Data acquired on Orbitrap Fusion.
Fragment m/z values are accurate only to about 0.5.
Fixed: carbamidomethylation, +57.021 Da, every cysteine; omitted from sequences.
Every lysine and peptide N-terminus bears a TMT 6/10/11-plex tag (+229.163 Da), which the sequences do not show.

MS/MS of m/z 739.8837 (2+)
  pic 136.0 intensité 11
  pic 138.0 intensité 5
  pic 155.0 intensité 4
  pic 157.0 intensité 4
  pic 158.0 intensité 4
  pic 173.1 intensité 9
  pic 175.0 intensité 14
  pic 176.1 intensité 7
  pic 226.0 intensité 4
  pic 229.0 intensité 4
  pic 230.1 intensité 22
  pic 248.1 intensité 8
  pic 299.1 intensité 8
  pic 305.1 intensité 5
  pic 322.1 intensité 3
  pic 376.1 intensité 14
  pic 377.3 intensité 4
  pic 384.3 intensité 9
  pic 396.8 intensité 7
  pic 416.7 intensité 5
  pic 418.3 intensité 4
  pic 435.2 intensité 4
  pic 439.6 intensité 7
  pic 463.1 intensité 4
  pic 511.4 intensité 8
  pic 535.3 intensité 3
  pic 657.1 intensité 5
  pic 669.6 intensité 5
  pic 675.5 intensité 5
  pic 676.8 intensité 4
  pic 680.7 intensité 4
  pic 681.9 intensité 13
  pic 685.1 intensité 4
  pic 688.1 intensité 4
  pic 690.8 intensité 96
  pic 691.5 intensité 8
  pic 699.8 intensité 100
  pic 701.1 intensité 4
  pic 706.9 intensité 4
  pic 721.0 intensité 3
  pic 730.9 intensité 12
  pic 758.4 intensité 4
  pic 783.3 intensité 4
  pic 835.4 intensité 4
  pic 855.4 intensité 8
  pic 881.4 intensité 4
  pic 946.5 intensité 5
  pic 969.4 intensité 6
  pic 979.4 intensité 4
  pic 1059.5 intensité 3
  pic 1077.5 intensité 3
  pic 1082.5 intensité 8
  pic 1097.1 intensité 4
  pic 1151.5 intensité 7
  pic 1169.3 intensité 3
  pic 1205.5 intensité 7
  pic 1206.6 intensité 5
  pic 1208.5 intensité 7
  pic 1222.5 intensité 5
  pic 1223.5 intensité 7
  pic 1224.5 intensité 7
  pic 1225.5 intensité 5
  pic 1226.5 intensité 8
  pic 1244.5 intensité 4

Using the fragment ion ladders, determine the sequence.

Precursor record: m/z 739.8837 | charge 2+ | neutral mass 1477.753 Da.

y series read C-terminus first; origin at water plus a proton (19.018):
y1 175.0: +156.0 = R
y2 322.1: +147.1 = F
y3 435.2: +113.1 = L/I
y? 855.4: +420.2 = a gap of unknown composition
y? 969.4: +114.0 = N
y? 1082.5: +113.1 = L/I
From: last y ion; to: whole peptide (MH+); difference: 396.3 = a gap of unknown composition

Partial sequence: [gap 396.3]LN[gap 420.2]LFR. L stands for leucine or isoleucine, which have the same mass.

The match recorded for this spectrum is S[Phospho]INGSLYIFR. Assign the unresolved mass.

396.3 = [TMT6plex]-S[Phospho] (calculated 396.161)
420.2 = GSLY (calculated 420.201)
Calculated mass 1477.753 Da; observed 1477.753 Da.

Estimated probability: 99%
Peak annotations: 690.8 (precursor-H3PO4^2), 175.0 (y1), 730.9 (precursor-H2O^2), 136.0 (imm Y), 1082.5 (y9), 855.4 (y7), 969.4 (y8), 946.5 (b7-H3PO4), 305.1 (y2-NH3), 158.0 (y1-NH3), 157.0 (y1-H2O), 435.2 (y3), 881.4 (b6), 783.3 (b6-H3PO4), 322.1 (y2), 1059.5 (b8-H3PO4)